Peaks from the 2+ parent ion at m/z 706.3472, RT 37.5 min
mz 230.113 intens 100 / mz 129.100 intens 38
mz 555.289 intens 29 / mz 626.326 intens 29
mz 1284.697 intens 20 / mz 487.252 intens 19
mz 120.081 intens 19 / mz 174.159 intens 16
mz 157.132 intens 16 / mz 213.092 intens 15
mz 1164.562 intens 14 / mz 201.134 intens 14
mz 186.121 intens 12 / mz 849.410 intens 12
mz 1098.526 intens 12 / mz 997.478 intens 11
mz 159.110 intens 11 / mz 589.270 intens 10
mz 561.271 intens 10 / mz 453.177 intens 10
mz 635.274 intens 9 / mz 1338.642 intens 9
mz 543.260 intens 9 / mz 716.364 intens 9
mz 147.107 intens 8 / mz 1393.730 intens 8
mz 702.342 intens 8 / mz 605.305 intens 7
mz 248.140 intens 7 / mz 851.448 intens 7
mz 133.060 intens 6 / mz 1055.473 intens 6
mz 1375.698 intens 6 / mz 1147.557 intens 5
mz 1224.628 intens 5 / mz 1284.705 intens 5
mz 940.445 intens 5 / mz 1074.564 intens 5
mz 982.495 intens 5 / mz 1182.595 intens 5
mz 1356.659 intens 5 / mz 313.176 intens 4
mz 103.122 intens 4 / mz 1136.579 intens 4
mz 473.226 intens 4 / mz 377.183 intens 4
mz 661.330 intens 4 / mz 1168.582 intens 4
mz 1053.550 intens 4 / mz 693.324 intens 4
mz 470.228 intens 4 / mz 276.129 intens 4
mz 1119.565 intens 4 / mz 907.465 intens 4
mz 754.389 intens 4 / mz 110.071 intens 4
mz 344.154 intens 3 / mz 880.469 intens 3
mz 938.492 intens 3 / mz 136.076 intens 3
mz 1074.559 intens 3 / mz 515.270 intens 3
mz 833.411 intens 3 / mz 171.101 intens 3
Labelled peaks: 133.060: y1; 230.113: y2; 344.154: y3; 1136.579: y10; 276.129: b2; 377.183: b3; 880.469: b7; 1182.595: b10; 716.364: b6-NH3; 1164.562: b10-H2O; 248.140: a2; 120.081: immonium F
Candidate peptides: {"QFTLKDFSTNPN": "secure"}
Modified residues: none
Chemical formula: C63H94N16O21
Theoretical neutral mass: 1410.6779 Da
Precursor neutral mass: 1410.680 Da
Peptide ends: one end was not made by the enzyme
Stretches of unproven order: Q1-F2, L4-F7, S8-T9

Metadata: The peptides come from proteins digested with trypsin.